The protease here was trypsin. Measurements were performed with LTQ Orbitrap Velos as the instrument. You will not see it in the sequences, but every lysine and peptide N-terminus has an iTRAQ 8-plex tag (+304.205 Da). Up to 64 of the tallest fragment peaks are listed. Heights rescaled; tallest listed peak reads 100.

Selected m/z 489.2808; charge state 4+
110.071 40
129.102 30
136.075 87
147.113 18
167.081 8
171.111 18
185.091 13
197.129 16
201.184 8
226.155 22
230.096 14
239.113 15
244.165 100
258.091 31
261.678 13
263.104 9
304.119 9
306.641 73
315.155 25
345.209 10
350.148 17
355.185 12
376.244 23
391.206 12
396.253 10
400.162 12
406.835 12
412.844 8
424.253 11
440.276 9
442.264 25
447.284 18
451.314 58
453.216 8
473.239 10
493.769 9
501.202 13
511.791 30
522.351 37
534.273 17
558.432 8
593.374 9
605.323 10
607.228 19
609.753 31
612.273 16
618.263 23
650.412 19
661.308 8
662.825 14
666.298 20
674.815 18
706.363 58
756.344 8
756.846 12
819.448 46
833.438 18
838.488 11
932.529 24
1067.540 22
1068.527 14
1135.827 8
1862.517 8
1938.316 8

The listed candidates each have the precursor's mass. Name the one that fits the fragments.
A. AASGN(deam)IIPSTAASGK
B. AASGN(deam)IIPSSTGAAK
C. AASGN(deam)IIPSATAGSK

B.

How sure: 0.95
Annotation:
y2 2+	261.678
b1	376.244
b2	447.284
y1	451.314
y8 2+	511.791
y2	522.351
y4	650.412
b5	706.363
b6	819.448
y6	838.488
b7	932.529